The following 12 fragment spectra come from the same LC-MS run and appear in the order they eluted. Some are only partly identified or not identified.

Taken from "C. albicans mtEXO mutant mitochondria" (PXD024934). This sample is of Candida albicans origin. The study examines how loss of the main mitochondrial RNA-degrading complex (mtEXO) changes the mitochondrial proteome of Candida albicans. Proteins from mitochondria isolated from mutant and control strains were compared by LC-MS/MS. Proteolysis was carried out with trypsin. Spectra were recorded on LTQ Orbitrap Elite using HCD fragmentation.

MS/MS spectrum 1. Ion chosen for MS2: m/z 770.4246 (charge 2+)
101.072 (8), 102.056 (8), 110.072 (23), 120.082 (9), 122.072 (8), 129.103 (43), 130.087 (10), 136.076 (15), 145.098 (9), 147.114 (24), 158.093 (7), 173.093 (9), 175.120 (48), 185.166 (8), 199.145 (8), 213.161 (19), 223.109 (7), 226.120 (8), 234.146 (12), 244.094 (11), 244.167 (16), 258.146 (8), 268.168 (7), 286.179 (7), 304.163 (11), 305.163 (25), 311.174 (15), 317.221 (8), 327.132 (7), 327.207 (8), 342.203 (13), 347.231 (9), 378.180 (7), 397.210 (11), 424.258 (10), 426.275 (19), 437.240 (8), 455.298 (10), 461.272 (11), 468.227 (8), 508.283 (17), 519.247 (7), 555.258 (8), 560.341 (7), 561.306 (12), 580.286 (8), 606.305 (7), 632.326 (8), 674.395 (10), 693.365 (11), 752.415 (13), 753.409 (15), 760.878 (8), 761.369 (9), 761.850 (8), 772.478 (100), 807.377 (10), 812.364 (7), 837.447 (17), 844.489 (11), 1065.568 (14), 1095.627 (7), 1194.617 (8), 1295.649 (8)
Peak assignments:
y1 +K: 147.114
y4 +DQE: 519.247
y5 +L: 632.326
y7 +VI: 844.489
b5: 580.286
b6 +I: 693.365
y1-H2O: 129.103
y1-NH3: 130.087
y2-H2O: 258.146
b2-H2O: 226.120
immonium Q: 101.072
immonium E: 102.056
immonium H: 110.072
Candidate: DKAQHIVILDQEK at M+3 65%; anything else 35%

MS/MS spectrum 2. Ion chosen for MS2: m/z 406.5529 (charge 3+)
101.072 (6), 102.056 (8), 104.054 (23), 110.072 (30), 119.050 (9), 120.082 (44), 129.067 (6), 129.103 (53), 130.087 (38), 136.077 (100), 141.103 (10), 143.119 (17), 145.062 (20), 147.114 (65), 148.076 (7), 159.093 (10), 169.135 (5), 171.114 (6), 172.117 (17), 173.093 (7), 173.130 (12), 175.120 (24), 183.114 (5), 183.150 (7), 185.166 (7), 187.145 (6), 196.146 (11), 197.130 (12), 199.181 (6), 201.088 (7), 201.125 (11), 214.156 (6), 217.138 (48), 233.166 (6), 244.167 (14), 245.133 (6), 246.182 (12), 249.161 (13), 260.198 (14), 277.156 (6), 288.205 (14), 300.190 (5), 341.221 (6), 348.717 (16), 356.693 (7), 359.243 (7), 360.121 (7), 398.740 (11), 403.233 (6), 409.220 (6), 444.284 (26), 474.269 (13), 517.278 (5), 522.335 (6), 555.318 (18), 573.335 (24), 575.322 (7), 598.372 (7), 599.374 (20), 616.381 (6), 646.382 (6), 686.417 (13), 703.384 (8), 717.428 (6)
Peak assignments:
y1 +K: 147.114
y2 +L: 260.198
y5 +SNN: 575.322
y6++ +H: 356.693
b2 +YL: 277.156
y1-H2O: 129.103
y1-NH3: 130.087
a2: 249.161
immonium H: 110.072
immonium Y: 136.077
Candidate: YLDLHSNNLK at M+1 90%
From protein: Adenylate cyclase (CYR1, A0A1D8PR83); Organism: Candida albicans

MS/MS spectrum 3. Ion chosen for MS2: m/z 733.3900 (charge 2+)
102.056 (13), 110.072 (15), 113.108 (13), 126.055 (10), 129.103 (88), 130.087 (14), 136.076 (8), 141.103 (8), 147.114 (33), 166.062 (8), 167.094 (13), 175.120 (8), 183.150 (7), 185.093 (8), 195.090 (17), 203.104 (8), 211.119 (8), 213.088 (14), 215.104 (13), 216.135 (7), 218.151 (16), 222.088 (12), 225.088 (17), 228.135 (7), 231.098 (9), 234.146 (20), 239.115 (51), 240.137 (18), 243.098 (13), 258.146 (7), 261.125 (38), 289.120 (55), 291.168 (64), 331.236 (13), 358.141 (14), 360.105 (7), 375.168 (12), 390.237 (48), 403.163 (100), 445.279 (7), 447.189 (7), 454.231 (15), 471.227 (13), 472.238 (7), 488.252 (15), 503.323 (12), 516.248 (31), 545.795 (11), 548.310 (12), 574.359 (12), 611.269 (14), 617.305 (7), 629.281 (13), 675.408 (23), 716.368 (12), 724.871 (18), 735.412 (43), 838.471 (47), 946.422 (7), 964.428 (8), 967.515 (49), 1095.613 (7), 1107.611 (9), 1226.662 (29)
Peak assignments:
y1 +K: 147.114
y5: 617.305
y12: 1226.662
b2 +TH: 239.115
y1-H2O: 129.103
y1-NH3: 130.087
y2-H2O: 258.146
b10-H2O: 967.515
a2: 211.119
immonium E: 102.056
immonium H: 110.072
Candidate: THPLASGLAHFGEK at M+1 35%; anything else 65%

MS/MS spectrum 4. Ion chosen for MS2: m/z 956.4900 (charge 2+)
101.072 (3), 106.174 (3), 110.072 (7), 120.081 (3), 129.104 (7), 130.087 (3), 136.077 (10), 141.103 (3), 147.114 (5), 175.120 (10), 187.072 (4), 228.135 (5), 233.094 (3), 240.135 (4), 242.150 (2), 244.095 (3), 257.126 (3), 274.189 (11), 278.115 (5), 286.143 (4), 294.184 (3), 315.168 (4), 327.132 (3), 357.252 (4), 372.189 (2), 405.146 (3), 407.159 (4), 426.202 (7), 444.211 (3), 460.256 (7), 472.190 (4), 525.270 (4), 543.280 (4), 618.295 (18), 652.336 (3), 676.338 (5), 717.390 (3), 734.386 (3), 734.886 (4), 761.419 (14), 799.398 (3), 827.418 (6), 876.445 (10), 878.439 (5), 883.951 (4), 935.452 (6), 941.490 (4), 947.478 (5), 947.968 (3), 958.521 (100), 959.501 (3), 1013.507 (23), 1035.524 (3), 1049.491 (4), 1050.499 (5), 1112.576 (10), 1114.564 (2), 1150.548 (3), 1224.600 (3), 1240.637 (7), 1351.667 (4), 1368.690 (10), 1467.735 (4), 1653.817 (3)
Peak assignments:
y1 +R: 175.120
y2 +V: 274.189
y4 +GE: 460.256
y7 +STI: 761.419
y8 +D: 876.445
y9 +H: 1013.507
y10 +V: 1112.576
y11 +Q: 1240.637
y12 +Q: 1368.690
y13++ +V: 734.386
y15 +GE: 1653.817
y15++: 827.418
y16++ +I: 883.951
b4: 315.168
b5 +E: 444.211
b6 +V: 543.280
b8 +QQ: 799.398
b10 +VH: 1035.524
b11 +D: 1150.548
y12-NH3: 1351.667
y12-NH3++: 676.338
b3-H2O: 240.135
b5-H2O: 426.202
b6-H2O: 525.270
parent-NH3++: 947.478
int GE: 187.072
int VQ: 228.135
int QQ: 257.126
int GEV: 286.143
immonium Q: 101.072
immonium H: 110.072
y13++ isotope: 734.886
Candidate: GSIGEVQQVHDSTIGEVR at M+1 99%
From protein: SNARE-binding exocyst subunit (SEC6, Q5A7K3); Organism: Candida albicans

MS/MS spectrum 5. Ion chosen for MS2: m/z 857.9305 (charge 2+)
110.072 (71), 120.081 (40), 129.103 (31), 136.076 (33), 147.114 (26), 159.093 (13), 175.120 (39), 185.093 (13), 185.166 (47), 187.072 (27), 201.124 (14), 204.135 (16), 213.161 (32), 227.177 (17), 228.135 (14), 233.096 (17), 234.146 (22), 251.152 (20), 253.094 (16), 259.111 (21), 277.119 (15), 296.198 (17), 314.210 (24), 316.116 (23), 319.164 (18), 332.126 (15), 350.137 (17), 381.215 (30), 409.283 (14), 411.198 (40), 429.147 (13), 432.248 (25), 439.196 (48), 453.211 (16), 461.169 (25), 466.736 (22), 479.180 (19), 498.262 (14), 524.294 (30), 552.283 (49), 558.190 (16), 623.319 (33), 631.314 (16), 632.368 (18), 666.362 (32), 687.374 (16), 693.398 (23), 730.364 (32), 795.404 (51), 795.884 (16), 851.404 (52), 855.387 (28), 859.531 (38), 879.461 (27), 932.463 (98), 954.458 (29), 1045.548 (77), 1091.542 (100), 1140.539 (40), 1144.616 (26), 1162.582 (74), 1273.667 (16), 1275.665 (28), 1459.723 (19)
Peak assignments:
y1 +R: 175.120
y5: 693.398
y7 +AD: 879.461
y9 +PD: 1091.542
y10 +A: 1162.582
y11 +L: 1275.665
b4: 439.196
b5 +L: 552.283
b6 +A: 623.319
a4: 411.198
int ADE: 316.116
int SDHL: 453.211
immonium H: 110.072
immonium Y: 136.076
Candidate: VSDHLAPDADELIYR at M+1 90%
From protein: Coatomer subunit beta (SEC26, Q5A6M6); Organism: Candida albicans

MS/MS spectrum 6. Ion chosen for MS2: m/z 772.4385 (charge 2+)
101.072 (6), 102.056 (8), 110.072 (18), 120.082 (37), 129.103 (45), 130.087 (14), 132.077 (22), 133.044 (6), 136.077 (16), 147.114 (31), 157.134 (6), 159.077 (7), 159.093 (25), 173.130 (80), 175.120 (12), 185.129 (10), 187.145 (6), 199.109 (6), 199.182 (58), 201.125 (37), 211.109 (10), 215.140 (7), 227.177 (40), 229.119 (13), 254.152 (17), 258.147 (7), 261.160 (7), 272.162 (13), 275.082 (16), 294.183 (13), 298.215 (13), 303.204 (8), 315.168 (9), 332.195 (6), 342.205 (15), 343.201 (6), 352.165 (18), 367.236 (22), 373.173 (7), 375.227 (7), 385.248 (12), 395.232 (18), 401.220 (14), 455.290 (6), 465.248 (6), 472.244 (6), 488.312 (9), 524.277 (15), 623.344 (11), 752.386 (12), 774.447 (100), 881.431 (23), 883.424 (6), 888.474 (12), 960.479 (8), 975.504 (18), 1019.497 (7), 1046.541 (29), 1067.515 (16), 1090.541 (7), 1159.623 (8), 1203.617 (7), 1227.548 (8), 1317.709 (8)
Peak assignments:
y1 +K: 147.114
y3 +VE: 375.227
y4 +I: 488.312
y8: 888.474
y9 +S: 975.504
y10 +A: 1046.541
y11 +I: 1159.623
y13 +AS: 1317.709
b2 +LI: 227.177
b3 +A: 298.215
b4 +S: 385.248
y1-H2O: 129.103
y1-NH3: 130.087
y2-H2O: 258.147
b4-H2O: 367.236
a2: 199.182
int IAS-H2O: 254.152
int IAS: 272.162
int IVE: 342.205
int ASIA: 343.201
int SN[Deamidated]AV: 373.173
immonium E: 102.056
Candidate: LIASIASN[Deamidated]AVDIVEK 95%
Precursor mass error: +7.7 ppm; From protein: Cytochrome b-c1 complex reductase subunit, mitochondrial (COR1, A0A1D8PP59); Organism: Candida albicans

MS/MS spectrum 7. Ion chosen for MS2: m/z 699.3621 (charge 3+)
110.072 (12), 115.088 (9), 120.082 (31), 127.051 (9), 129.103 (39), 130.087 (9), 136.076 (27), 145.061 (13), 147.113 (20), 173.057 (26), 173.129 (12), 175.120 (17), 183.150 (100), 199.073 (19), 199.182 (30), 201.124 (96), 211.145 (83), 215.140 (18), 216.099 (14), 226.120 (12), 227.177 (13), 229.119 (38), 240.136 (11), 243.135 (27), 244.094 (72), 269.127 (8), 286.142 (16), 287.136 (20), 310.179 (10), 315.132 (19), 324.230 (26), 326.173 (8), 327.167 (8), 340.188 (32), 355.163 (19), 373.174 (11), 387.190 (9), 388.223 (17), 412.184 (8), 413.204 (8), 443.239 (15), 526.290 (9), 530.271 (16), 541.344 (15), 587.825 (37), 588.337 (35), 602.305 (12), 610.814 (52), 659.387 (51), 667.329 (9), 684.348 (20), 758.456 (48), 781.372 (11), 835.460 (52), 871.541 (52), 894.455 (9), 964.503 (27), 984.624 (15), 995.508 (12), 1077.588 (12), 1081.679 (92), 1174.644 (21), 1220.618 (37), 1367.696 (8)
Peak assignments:
y1 +R: 175.120
y4 +PNG: 443.239
y5 +S: 530.271
y6 +H: 667.329
y7 +N: 781.372
y8 +L: 894.455
y9 +T: 995.508
y11 +PQ: 1220.618
y11++: 610.814
y12 +F: 1367.696
y12++: 684.348
b2 +DL: 229.119
b3 +G: 286.142
b4 +S: 373.174
y11-NH3++: 602.305
b4-H2O: 355.163
a2: 201.124
int PNG: 269.127
int PQT: 327.167
int GSIE: 387.190
immonium H: 110.072
immonium F: 120.082
Candidate: DLGSIEIFPQTLNHSPNGR at M+1 99%
From protein: Coatomer subunit beta' (SEC27, A0A1D8PPV5); Organism: Candida albicans

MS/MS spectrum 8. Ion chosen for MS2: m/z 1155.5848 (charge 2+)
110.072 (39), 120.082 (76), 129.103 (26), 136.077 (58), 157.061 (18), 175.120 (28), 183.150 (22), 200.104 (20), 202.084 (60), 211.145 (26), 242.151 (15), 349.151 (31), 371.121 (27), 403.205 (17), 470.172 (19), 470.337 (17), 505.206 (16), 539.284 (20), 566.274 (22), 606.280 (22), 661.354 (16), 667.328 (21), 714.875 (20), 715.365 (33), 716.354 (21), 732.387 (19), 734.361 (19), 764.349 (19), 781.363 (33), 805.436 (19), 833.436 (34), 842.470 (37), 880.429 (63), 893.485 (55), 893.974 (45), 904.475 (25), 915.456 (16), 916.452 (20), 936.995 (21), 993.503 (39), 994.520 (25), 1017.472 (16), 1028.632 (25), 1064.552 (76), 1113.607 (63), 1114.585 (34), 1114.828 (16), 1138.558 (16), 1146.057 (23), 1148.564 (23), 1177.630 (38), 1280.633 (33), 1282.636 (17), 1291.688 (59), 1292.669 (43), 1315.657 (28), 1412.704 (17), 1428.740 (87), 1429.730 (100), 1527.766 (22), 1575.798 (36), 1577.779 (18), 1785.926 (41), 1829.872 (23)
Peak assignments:
y1 +R: 175.120
y4 +NGG: 403.205
y5 +Y: 566.274
y6 +T: 667.328
y7 +N: 781.363
y9 +IV: 993.503
y10 +A: 1064.552
y11 +L: 1177.630
y12 +N: 1291.688
y14 +FH: 1575.798
y16 +PL: 1785.926
y16++: 893.485
y17++ +S: 936.995
b2 +SN: 202.084
b3 +F: 349.151
b8: 880.429
b9 +H: 1017.472
b12 +NLA: 1315.657
b13 +I: 1428.740
b13++: 714.875
b14 +V: 1527.766
y7-NH3: 764.349
b5-H2O: 505.206
parent-NH3++: 1146.057
int PL-CO: 183.150
int PL: 211.145
immonium H: 110.072
immonium F: 120.082
immonium Y: 136.077
Candidate: SNFSSPLFHNLAIVNTYNGGR at M+2 99%
From protein: Manganese/iron superoxide dismutase C-terminal domain-containing protein (FOB64_000576, A0A8H6C5X7); Organism: Candida albicans

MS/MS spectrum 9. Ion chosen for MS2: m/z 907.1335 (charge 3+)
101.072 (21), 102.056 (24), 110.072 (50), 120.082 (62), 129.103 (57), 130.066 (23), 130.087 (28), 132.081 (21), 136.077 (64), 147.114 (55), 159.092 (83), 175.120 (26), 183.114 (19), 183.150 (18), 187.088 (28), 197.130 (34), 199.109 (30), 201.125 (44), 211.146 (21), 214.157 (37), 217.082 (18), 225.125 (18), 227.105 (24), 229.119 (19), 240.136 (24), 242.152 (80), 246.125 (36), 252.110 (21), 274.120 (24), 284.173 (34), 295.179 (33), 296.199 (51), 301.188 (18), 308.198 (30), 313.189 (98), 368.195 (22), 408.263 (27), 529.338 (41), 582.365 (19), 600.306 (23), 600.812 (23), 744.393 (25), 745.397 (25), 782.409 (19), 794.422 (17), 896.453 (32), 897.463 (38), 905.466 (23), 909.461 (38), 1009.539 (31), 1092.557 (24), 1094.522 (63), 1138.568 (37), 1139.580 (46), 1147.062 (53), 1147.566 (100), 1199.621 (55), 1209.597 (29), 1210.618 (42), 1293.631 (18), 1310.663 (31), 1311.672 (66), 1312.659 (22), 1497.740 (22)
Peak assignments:
y1 +K: 147.114
y2 +H: 284.173
y6: 745.397
y10: 1199.621
y10++: 600.306
y21++: 1147.062
b2 +QL: 242.152
b3 +A: 313.189
y1-H2O: 129.103
y1-NH3: 130.087
y21-NH3++: 1138.568
b2-NH3: 225.125
b3-H2O: 295.179
b4-H2O: 408.263
a1: 101.072
a2: 214.157
int LPP: 308.198
immonium E: 102.056
immonium H: 110.072
immonium F: 120.082
y10++ isotope: 600.812
y21++ isotope: 1147.566
Candidate: QLALPPLPTTSNNGDPELDSFNIHK at M+1 80%; QLALPPLPTTSNN[Deamidated]GDPELDSFNIHK 5%
From protein: Mitochondrial 15S rRNA processing factor CCM1 (PPR7, A0A1D8PIL7); Organism: Candida albicans

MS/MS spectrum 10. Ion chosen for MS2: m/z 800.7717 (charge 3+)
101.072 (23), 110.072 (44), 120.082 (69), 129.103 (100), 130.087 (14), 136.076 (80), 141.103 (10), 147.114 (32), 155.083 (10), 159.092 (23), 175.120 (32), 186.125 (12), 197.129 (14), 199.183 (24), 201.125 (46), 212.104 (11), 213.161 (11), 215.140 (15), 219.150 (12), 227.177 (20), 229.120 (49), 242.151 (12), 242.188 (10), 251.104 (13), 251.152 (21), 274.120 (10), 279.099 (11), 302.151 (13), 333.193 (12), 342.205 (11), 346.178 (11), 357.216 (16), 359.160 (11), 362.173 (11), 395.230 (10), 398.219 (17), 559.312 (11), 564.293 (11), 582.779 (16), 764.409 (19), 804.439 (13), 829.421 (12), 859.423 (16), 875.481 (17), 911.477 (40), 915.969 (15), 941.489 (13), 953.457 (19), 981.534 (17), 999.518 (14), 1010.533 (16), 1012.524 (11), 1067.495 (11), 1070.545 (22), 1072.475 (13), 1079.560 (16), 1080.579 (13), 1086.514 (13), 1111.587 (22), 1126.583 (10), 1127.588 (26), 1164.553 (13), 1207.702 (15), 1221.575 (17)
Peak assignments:
y1 +R: 175.120
y7: 804.439
y8 +A: 875.481
y10 +NH: 1126.583
y15++: 859.423
y16++ +I: 915.969
y19++ +DLV: 1079.560
b2 +IK: 242.188
b3 +D: 357.216
y19-H2O++: 1070.545
immonium Q: 101.072
immonium H: 110.072
immonium F: 120.082
y10 isotope: 1127.588
Candidate: IKDLVIFSDELNHASMIQGIR at M+1 90%
From protein: 5-aminolevulinate synthase, mitochondrial (HEM1, O94069); Organism: Candida albicans

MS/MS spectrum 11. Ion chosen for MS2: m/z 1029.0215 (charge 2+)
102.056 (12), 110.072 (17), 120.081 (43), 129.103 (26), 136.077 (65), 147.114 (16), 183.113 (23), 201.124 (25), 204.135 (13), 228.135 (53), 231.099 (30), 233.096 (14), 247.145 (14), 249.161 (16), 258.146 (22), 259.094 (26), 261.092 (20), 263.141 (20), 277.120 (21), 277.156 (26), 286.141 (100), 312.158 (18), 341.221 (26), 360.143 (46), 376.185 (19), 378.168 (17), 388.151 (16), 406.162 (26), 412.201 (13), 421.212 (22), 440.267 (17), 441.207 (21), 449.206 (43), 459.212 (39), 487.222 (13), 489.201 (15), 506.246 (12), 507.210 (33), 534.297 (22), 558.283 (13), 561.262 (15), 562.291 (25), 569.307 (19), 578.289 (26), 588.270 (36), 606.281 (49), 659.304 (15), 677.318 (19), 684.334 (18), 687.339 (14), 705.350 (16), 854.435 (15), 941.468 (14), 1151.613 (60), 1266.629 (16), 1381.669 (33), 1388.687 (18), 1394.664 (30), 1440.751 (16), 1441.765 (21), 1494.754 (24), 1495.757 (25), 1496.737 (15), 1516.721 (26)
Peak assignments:
y1 +K: 147.114
y2 +G: 204.135
y4 +HV: 440.267
y5 +E: 569.307
y6 +D: 684.334
y8 +AV: 854.435
y9 +S: 941.468
y11 +PL: 1151.613
y12 +D: 1266.629
y13 +D: 1381.669
y14 +L: 1494.754
b3 +ADV: 286.141
b4 +Y: 449.206
b5 +L: 562.291
y1-H2O: 129.103
a3: 258.146
a4: 421.212
a5: 534.297
int DVY: 378.168
immonium E: 102.056
immonium H: 110.072
immonium Y: 136.077
y14 isotope: 1495.757
Candidate: ADVYLLDDPLSAVDEHVGK at M+1 99%
From protein: ATP-binding cassette glutathione S-conjugate transporter (YCF1, A0A1D8PR42); Organism: Candida albicans

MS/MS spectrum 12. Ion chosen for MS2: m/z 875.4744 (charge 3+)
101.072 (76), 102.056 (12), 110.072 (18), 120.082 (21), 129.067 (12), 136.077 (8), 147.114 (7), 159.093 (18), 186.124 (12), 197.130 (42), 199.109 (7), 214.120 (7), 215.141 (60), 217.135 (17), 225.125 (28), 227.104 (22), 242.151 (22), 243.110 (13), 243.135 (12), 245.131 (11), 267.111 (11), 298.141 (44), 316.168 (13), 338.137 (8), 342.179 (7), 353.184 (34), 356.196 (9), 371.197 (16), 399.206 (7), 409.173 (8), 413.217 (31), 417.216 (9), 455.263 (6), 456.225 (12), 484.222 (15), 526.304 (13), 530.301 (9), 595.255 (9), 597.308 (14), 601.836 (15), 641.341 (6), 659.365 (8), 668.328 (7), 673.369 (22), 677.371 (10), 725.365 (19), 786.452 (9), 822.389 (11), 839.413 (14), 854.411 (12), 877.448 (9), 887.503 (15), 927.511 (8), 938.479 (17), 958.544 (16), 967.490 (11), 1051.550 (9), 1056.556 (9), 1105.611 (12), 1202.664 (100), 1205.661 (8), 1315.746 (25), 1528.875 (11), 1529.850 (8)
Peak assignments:
y1 +K: 147.114
y3 +HE: 413.217
y4 +L: 526.304
y5 +F: 673.369
y6 +I: 786.452
y7 +T: 887.503
y8 +A: 958.544
y9 +F: 1105.611
y10 +P: 1202.664
y10++: 601.836
y11 +L: 1315.746
y13 +NV: 1528.875
b2 +EI: 243.135
b3 +Q: 371.197
b6 +PEA: 668.328
b7 +W: 854.411
b8 +L: 967.490
b2-H2O: 225.125
b3-H2O: 353.184
a1: 102.056
a2: 215.141
int NV-CO: 186.124
int PE-CO: 199.109
int NV: 214.120
int PF-CO: 217.135
int PE: 227.104
int IQ: 242.151
int QN: 243.110
int PF: 245.131
int HE: 267.111
int PEA: 298.141
int PFA: 316.168
int QNV: 342.179
int LQN: 356.196
int PFAT: 417.216
int LQNV: 455.263
int PEAW: 484.222
int PFATI: 530.301
int PEAWL: 597.308
int PFATIF: 677.371
int PEAWLQ: 725.365
immonium Q: 101.072
immonium H: 110.072
immonium F: 120.082
immonium W: 159.093
Candidate: EIQPEAWLQNVLPFATIFLHEK at M+1 95%
From protein: Elongation factor 3 (CEF3, P25997); Organism: Candida albicans